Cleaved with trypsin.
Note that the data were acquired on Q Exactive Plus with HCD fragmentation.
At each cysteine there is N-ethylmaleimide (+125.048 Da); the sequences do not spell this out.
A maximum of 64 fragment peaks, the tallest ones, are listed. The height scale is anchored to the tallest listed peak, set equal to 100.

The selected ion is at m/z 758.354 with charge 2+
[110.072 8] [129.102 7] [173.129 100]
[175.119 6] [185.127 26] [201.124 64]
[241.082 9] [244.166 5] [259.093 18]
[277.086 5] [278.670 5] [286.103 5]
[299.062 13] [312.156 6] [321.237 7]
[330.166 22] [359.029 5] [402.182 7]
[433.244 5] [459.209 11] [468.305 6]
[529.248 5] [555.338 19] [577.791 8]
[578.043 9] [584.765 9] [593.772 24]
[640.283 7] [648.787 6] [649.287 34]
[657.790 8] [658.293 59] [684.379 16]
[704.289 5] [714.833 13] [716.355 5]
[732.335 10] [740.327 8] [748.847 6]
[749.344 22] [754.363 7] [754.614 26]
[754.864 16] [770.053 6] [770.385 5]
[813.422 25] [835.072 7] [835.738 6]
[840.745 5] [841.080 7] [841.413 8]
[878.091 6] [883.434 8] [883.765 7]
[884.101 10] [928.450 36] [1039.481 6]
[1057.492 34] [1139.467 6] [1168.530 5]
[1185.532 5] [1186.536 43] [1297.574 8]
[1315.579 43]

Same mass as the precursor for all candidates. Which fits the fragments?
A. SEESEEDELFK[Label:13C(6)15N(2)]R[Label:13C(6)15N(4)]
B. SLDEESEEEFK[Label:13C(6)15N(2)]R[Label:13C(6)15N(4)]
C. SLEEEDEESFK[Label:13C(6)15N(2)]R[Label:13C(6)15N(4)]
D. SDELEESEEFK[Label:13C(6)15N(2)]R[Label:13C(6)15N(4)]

C, that is, SLEEEDEESFK[Label:13C(6)15N(2)]R[Label:13C(6)15N(4)]. How many b and y ions does each candidate match? 4 for A, 7 for B, 17 for C and 5 for D.

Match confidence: very strong
Fragment matches: a2+ = 173.129; y1+ = 185.127; b2+ = 201.124; EE-H2O internal = 241.082; EE internal = 259.093; b3-H2O+ = 312.156; y2+ = 321.237; b3+ = 330.166; b4+ = 459.209; y3+ = 468.305; y8++ = 529.248; y4+ = 555.338; y9-H2O++ = 584.765; y9++ = 593.772; y10-H2O++ = 649.287; y10++ = 658.293; y5+ = 684.379; y11++ = 714.833; precursor-H2O++ = 749.344; y6+ = 813.422; y7+ = 928.450; y8-H2O+ = 1039.481; y8+ = 1057.492; y9-H2O+ = 1168.530; y9+ = 1186.536; y10-H2O+ = 1297.574; y10+ = 1315.579